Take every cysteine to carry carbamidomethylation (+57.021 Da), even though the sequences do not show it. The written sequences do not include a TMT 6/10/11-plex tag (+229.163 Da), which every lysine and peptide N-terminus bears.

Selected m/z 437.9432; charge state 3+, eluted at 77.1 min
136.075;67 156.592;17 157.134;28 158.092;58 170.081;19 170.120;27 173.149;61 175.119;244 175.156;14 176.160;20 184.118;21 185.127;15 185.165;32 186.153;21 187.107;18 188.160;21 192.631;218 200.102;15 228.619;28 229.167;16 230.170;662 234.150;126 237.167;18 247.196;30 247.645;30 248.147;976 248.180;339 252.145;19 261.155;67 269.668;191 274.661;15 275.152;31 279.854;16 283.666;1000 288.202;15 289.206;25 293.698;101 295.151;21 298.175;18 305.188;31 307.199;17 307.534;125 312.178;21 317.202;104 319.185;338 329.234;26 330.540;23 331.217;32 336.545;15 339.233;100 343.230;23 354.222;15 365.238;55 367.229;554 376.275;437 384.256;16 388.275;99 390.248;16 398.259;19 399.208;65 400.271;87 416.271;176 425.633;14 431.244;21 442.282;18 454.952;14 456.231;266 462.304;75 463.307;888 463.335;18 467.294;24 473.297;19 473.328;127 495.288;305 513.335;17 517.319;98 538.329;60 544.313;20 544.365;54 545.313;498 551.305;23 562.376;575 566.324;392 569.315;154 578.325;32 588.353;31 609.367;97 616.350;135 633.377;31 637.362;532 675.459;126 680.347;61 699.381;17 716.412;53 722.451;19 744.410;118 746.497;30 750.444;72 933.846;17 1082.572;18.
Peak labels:
| m/z | ion |
|---|---|
| 283.666 | b3^2 |
| 248.147 | b2^2 |
| 463.307 | y2 |
| 230.170 | cleaved tag |
| 562.376 | y3 |
| 367.229 | b1 |
| 637.362 | b4 |
| 376.275 | y1 |
| 566.324 | b3 |
| 319.185 | b4^2 |
| 495.288 | b2 |
| 675.459 | y4 |
| 339.233 | a1 |
| 609.367 | a4 |
| 750.444 | b5 |
| 538.329 | a3 |
| 365.238 | y5-NH3^2 |
| 544.365 | y3-H2O |
| 275.152 | b3-NH3^2 |
| 746.497 | y5 |
| 157.134 | internal AI-CO |
| 467.294 | a2 |
| 184.118 | b1^2 |
| 722.451 | a5 |
| 473.297 | y7^2 |
| 187.107 | internal VS |
| 200.102 | internal QA |
| 185.127 | internal AI |
| 274.661 | b3-H2O^2 |
Possible identities: {"HQAAIVSK": "99%"}
Mods: only the fixed ones | Elemental formula: C53[13C]8H104N14[15N]2O15 | Theoretical neutral mass: 1310.8076 Da | Error: +0.1 ppm | Intensity explained: 62% | Source protein: Caldesmon (CALD1, Q05682) | Residues: 667-674 | Specificity: one end was not made by the enzyme | Stretches of unproven order: none

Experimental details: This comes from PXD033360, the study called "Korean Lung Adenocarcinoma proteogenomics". The sample originates from Homo sapiens. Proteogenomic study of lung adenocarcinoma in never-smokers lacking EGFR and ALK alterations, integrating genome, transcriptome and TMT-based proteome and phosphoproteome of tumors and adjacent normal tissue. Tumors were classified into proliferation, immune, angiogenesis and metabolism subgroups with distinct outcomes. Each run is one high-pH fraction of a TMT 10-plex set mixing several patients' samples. Sample details: material: lung tissue; clinical group: never-smoker lung adenocarcinoma without EGFR or ALK alteration; extract: tryptic peptides, high-pH reversed-phase fraction, global proteome; fraction: 5. Protease used: trypsin. Acquisition details: instrument Q Exactive, fragmentation HCD.